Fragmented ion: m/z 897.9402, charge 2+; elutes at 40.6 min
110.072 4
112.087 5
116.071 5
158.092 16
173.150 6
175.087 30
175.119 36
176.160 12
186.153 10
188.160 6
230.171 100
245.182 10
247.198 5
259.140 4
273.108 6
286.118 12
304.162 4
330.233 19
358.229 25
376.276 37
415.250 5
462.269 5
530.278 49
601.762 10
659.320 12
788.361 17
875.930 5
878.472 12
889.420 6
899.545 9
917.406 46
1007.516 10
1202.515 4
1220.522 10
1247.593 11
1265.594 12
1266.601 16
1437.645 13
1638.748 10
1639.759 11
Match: (tmt)-QGDEEEW(ox)TIVSTR
Match confidence: 75%
Alternative assignments: anything else (confidence 25%)
Matched peaks: 175.119 y1; 462.269 y4; 878.472 y7; 1007.516 y8; 1265.594 y10; 1437.645 y12; 358.229 b1; 415.250 b2; 530.278 b3; 659.320 b4; 788.361 b5; 917.406 b6; 1220.522 b8; 158.092 y1-NH3; 259.140 y2-NH3; 1247.593 y10-H2O; 1202.515 b8-H2O; 330.233 a1; 889.420 precursor-NH3(2+); 112.087 immonium R-NH3; 230.171 whole tag; 1266.601 y10 M+1

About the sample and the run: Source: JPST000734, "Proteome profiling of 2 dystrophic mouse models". The biological source of the sample is Mus musculus. The proteins were cleaved with trypsin. Fragment spectra were generated by HCD and measured on Q Exactive.